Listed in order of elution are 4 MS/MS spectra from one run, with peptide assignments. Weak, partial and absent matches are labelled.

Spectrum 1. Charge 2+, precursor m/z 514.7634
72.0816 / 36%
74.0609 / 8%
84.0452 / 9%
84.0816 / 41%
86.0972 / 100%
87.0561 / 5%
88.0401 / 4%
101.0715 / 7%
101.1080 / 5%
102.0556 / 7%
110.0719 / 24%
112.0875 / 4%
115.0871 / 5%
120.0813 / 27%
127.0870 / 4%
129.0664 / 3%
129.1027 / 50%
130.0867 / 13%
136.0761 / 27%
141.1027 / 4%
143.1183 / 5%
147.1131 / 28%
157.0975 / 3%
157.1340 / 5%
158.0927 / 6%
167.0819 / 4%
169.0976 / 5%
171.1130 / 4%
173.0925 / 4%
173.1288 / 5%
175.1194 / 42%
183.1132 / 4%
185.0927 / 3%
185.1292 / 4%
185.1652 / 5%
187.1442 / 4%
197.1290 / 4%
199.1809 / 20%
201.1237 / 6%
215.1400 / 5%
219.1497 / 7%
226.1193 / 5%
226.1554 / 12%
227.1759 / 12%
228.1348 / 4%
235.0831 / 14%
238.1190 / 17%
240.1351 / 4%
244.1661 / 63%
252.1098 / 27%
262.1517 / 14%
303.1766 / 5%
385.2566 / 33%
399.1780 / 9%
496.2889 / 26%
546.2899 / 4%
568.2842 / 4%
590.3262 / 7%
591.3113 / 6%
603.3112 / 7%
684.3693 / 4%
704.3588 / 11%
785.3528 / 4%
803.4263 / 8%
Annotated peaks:
mz,ion
147.11,y1 +K
244.17,y2 +P
252.11,b2 +NH
399.18,b3 +F
785.35,b7
129.10,y1-18
130.09,y1-17
226.16,y2-18
235.08,b2-17
87.06,a1
84.08,imm K-17
86.10,imm L/I
88.04,imm D
101.11,imm K
110.07,imm H
120.08,imm F
Rank 1: NHFSALDPK
Assignment confidence: uncertain

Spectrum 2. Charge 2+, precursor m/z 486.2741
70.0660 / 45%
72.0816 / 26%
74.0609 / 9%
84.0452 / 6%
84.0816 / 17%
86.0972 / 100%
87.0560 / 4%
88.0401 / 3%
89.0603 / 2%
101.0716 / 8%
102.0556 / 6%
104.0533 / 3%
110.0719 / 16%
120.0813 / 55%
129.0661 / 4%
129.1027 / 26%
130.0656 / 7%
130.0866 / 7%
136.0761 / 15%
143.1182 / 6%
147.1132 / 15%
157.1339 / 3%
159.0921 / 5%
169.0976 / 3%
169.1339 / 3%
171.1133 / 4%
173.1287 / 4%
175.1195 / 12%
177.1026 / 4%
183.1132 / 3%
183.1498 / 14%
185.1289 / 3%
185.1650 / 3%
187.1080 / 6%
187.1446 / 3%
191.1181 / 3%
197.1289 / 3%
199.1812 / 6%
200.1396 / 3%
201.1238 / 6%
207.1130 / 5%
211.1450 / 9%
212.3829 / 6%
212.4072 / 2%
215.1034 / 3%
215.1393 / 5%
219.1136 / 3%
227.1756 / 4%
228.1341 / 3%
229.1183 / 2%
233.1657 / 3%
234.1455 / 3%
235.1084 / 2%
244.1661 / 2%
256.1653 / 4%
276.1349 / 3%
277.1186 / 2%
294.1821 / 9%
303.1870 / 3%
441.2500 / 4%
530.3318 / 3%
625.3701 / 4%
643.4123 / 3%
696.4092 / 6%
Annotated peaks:
mz,ion
147.11,y1 +K
294.18,y2 +F
441.25,y3 +F
625.37,y5 +AL
696.41,y6 +A
129.07,b2 +AG
276.13,b3 +F
129.10,y1-18
130.09,y1-17
101.07,a2
256.17,int AAL
84.08,imm K-17
86.10,imm L/I
120.08,imm F
Rank 1: AGFAALFFK
Assignment confidence: probable
PTMs: none
Monoisotopic mass: 970.5276 Da
Matched intensity: 47%
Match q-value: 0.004

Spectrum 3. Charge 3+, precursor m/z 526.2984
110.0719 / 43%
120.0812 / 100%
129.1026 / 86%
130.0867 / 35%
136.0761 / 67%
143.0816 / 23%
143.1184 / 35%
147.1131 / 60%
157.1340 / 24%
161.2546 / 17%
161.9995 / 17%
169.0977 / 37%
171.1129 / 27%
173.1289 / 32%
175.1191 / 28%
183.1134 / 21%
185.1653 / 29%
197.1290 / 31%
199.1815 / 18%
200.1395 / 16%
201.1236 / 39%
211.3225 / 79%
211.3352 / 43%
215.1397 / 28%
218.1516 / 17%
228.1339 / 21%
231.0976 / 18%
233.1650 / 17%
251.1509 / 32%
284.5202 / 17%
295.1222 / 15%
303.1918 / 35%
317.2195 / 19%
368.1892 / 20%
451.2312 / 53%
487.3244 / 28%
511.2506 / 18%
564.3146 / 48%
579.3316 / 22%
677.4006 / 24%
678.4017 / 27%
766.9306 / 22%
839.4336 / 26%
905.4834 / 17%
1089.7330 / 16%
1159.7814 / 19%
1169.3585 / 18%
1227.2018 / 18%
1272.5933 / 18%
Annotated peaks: none made
Rank 1: no confident match

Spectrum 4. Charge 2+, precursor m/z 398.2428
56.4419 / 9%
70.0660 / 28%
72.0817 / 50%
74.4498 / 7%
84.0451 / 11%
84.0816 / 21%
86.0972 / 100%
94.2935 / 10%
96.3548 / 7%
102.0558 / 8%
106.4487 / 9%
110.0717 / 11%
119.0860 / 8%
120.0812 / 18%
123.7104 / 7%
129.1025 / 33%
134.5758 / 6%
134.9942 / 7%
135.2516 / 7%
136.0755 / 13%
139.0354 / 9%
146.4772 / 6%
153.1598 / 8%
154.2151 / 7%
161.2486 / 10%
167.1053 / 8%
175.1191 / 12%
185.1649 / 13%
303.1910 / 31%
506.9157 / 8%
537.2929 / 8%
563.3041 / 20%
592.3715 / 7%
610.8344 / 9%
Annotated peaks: none made
Rank 1: not identified

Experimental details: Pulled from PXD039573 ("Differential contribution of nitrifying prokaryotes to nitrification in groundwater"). Groundwater filtered on 0.2 µm filters; phenol-chloroform protein extraction, SDS-PAGE, in-gel trypsin digestion; nanoLC-MS/MS on Q Exactive HF with TriVersa NanoMate chip coupling; search against metagenome-assembled genome proteins. The sample: material: groundwater filter biomass (0.2 µm); setting: karstic carbonate rock aquifer groundwater; extract: phenol-chloroform protein extract, in-gel tryptic digest. The peptides come from proteins digested with trypsin. Run on Q Exactive HF, fragmented with HCD.